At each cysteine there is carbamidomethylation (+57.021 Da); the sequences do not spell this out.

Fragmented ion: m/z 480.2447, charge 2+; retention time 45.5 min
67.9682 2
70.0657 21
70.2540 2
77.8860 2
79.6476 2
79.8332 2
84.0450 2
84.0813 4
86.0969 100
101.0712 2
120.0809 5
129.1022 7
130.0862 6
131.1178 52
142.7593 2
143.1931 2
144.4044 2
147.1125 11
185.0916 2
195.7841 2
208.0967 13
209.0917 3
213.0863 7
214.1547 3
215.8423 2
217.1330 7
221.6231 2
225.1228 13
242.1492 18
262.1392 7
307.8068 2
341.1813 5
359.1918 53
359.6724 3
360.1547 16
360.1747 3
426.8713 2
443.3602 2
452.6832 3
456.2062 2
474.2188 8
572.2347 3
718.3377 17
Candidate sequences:
1) LQPFDPDK: 99%
PTMs: none
Elemental formula: C44H66N10O14
Monoisotopic mass: 958.4760 Da
Share of listed intensity explained: 75%
Source protein: Phenylalanine-4-hydroxylase (PAH, A0A671WTF0)
Position in protein: 373-380
Taxon: Sparus aurata
Order taken from the database: L1-Q2, P3-F4
Annotated peaks:
70.0657,immonium P
84.0450,immonium Q-NH3
84.0813,immonium K-NH3
86.0969,immonium L/I
101.0712,immonium Q
120.0809,immonium F
129.1022,y1-H2O
130.0862,y1-NH3
147.1125,y1
185.0916,DP-CO internal
213.0863,DP internal
214.1547,a2
225.1228,b2-NH3
242.1492,b2
262.1392,y2
341.1813,y3-H2O
359.1918,y3
359.6724,y6^2
360.1547,PFD internal
456.2062,y4-H2O
474.2188,y4
572.2347,PFDPD internal
718.3377,y6

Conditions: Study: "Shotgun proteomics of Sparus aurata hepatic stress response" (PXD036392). Sample from Sparus aurata. Recorded for this sample: material: liver; trial: overcrowding; time: 54 days. Proteins were proteolysed with trypsin. Instrument = Q Exactive.